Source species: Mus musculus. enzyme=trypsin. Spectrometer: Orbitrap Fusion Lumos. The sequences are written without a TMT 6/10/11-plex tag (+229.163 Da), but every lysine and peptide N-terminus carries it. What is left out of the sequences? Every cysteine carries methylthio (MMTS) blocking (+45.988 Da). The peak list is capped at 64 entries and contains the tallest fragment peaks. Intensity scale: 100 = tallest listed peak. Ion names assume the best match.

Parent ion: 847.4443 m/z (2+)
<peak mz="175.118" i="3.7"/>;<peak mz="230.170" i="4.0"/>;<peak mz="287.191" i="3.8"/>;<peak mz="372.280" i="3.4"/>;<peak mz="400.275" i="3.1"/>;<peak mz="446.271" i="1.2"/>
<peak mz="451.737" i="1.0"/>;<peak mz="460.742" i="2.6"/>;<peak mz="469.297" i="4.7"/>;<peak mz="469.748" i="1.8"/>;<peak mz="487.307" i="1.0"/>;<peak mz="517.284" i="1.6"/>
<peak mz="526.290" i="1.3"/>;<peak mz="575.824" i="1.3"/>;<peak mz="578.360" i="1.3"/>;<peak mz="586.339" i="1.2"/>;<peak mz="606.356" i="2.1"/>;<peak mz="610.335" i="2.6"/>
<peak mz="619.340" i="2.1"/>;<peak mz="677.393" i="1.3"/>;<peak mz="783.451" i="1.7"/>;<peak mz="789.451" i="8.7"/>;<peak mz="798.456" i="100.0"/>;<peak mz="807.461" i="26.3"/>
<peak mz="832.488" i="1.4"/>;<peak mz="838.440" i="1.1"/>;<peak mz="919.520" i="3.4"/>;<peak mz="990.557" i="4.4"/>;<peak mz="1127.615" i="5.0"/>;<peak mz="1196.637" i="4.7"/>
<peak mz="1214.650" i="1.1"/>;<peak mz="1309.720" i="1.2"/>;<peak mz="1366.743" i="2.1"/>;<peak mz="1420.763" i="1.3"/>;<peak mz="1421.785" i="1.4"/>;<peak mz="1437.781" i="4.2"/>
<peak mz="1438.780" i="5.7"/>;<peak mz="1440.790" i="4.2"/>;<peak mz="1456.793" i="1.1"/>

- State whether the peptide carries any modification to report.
  Yes, the peptide bears phosphorylation on S3.

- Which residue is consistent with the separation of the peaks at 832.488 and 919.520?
  The residue mass of serine (S) is 87.032, which matches the gap of 87.032.

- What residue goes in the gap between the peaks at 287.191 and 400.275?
  Gap of 113.084 observed, consistent with residue mass 113.084 for leucine or isoleucine (L/I).

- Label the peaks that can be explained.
  y1 (175.118); y4 (446.271); y8 (832.488); y9 (919.520); y10 (990.557); y11 (1127.615); b1 (287.191); b2 (400.275); y12-H3PO4 (1196.637); y13-H3PO4 (1309.720); b3-H3PO4 (469.297); b4-H3PO4 (606.356); b5-H3PO4 (677.393); b8-H3PO4^2 (469.748); b9-H3PO4^2 (526.290); b10-H3PO4^2 (575.824); b11-H3PO4^2 (619.340); b13-H3PO4 (1421.785); a2 (372.280); precursor-H3PO4^2 (798.456); precursor-H2O^2 (838.440); cleaved tag (230.170)

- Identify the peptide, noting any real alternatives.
  GIS(+79.97)HASSSIVSLAR
ID confidence: 0.99
Competing matches: -

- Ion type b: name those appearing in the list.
  b1 and b2.